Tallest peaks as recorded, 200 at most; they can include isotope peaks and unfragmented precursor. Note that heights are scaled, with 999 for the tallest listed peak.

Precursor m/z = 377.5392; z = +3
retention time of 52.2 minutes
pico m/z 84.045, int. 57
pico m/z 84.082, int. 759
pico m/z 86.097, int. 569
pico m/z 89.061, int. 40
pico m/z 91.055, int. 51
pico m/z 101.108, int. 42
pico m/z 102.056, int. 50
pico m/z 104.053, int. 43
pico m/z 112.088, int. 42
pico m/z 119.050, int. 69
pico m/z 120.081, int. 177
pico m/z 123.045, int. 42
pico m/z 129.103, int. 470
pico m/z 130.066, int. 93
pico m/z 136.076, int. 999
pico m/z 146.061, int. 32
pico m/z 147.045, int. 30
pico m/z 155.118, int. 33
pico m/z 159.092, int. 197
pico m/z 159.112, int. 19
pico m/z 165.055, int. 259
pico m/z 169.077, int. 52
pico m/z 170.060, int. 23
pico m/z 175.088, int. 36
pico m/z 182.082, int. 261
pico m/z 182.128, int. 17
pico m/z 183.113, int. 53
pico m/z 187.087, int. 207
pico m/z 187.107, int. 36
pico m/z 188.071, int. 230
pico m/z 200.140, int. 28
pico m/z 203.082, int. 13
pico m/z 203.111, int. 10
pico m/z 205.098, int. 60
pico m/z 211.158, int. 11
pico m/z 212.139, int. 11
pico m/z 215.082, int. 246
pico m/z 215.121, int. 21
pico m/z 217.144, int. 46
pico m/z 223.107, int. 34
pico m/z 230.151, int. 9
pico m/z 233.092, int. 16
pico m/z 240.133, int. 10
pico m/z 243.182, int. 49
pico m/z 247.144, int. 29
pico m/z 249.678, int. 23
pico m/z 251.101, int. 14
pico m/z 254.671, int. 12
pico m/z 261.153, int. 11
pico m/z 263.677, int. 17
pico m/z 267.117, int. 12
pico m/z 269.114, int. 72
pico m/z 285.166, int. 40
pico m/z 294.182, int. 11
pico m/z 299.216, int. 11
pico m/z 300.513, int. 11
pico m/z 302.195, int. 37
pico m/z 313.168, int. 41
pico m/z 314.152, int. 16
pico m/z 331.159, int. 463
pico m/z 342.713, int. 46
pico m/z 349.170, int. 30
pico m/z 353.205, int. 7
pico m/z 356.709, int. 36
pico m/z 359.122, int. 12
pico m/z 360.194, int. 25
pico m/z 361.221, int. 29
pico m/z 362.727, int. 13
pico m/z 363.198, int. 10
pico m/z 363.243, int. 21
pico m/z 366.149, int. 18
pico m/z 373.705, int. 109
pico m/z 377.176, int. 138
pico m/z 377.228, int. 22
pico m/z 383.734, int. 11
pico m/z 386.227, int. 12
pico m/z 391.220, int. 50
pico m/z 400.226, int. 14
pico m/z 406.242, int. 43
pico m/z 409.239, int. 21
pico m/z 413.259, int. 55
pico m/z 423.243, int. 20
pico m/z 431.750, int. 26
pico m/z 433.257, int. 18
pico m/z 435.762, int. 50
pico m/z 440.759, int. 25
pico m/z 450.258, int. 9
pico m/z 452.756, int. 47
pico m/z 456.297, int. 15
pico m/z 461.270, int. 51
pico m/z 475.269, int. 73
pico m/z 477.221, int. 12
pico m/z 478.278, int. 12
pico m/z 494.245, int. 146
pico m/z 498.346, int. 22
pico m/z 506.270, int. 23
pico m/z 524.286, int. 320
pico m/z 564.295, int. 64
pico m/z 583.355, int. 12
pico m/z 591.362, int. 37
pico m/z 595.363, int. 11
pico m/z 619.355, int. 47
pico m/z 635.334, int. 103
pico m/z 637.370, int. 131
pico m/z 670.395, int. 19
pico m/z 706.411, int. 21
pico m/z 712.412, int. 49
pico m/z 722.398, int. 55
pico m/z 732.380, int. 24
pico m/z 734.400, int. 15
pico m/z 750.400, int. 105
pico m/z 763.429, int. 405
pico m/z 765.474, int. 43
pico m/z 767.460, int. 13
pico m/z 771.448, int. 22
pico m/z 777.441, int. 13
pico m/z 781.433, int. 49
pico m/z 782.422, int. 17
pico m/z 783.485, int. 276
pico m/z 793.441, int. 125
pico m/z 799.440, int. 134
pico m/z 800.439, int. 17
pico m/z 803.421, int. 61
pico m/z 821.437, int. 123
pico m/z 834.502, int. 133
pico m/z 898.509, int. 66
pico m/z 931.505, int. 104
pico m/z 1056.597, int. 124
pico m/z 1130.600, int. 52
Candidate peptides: {"KAMYIRVSY": "99%"}
Modifications: none
Mass error: +0.3 ppm
Explained intensity: 43%
Cleavages seen: 6 of 8
From protein: Transient receptor potential cation channel subfamily M member 1 (TRPM1, Q7Z4N2)
Taxon: Homo sapiens
Neutral mass: 1129.596 Da
Explained peaks: 136.08 imm. Y, 84.08 imm. K-17, 86.10 imm. L/I, 763.43 b6, 524.29 y4, 182.08 y1, 494.25 b4, 637.37 y5, 373.71 b6-17^2, 475.27 b8^2, 269.11 y2, 564.30 MYIR internal, 183.11 b2-17, 1130.60 p, 619.36 y5-18, 104.05 imm. M, 112.09 imm. R-17, 101.11 a1, 313.17 b3-18, 200.14 b2, 431.75 b7^2, 506.27 y4-18, 423.24 b7-17^2, 433.26 YIR internal, 366.15 AMY internal, 782.42 y6-18, 182.13 b2-18, 314.15 b3-17, 456.30 IRVS internal, 251.10 y2-18, 477.22 b4-17

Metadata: Species of origin: Homo sapiens. Recorded for this sample: extract: MHC class I immunoprecipitated peptides. The peptides were analyzed without enzymatic digestion. For these measurements the instrument was orbitrap.